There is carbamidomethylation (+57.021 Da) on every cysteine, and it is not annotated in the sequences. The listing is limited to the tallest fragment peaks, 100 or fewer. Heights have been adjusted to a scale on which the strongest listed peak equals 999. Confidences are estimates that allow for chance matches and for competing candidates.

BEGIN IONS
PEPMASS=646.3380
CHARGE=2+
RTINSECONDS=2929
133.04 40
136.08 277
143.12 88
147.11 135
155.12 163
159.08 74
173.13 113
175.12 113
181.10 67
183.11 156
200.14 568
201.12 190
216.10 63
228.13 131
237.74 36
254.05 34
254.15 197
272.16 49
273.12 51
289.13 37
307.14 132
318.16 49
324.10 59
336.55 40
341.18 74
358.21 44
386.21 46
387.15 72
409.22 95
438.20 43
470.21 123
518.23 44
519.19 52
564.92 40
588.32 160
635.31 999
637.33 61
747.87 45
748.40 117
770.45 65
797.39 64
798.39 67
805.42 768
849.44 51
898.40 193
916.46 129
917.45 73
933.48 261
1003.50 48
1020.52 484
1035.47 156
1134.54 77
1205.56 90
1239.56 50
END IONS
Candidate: ASLSQGLPEAYR
Confidence: confident, 99%
Lower-ranked matches: none
Theoretical neutral mass: 1290.6568 Da
Intensity explained: 56%
Bond coverage: 8 of 11
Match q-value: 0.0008
Protein: Growth/differentiation factor 15 (Gdf15, Q9Z0J7)
Taxon: Mus musculus
Measured neutral mass: 1290.661 Da
Stretches of unproven order: A1-S2, P8-E9, A10-Y11
Matched peaks:
- y1, 175.12
- y3, 409.22
- y5, 635.31
- y6, 748.40
- y7, 805.42
- y8, 933.48
- y9, 1020.52
- b2, 159.08
- b3, 272.16
- b3-H2O, 254.15
- b4-H2O, 341.18
- parent-H2O++, 637.33
- int SL-CO, 173.13
- int SL-H2O, 183.11
- int SL, 201.12
- int SQ, 216.10
- int SQG, 273.12
- imm(Y), 136.08

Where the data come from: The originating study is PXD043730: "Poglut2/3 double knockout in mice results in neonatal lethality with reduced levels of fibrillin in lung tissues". The origin of the sample is Mus musculus. Protein digestion was performed with trypsin. For these measurements the instrument was Q Exactive and fragmentation was done by HCD.